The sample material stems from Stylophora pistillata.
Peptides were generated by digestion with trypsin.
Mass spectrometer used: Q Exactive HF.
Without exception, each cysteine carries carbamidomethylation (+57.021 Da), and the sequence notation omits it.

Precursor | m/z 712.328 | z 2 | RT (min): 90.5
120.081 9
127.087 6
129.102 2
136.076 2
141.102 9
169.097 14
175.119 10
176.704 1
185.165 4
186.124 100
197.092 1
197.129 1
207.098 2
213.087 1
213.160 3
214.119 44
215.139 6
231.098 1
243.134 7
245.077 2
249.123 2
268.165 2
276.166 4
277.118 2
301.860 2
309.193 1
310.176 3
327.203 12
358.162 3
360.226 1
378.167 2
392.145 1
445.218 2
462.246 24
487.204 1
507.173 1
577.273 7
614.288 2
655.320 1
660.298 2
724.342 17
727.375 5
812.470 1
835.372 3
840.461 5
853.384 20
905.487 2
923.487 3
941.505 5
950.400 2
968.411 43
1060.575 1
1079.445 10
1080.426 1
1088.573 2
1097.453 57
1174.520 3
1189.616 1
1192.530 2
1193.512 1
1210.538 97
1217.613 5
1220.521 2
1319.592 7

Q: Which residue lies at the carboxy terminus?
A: It is arginine (R).

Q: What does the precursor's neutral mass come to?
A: 1422.641 Da, calculated as (m/z − 1.00728) × 2.

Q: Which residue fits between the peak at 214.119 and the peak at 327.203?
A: Delta = 113.084; match: leucine or isoleucine (L/I) (residue mass 113.084).

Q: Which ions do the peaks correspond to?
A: 175.119 = y1+, 276.166 = y2+, 462.246 = y3+, 577.273 = y4+, 724.342 = y5+, 853.384 = y6+, 968.411 = y7+, 1097.453 = y8+, 1210.538 = y9+, 214.119 = b2+, 327.203 = b3+, 445.218 = y3-NH3+, 835.372 = y6-H2O+, 950.400 = y7-H2O+, 1079.445 = y8-H2O+, 1080.426 = y8-NH3+, 1192.530 = y9-H2O+, 1193.512 = y9-NH3+, 197.092 = b2-NH3+, 309.193 = b3-H2O+, 310.176 = b3-NH3+, 186.124 = a2+, 185.165 = int(VL-CO), 213.160 = int(VL), 215.139 = int(LE-CO), 243.134 = int(LE), 245.077 = int(ED), 249.123 = int(EF-CO), 277.118 = int(EF), 358.162 = int(LED), 392.145 = int(DEF), 487.204 = int(LEDE), 507.173 = int(DEFD), 120.081 = imm F

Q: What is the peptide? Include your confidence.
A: NVLEDEFDWTR [high, 99%]

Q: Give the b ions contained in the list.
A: b2 and b3.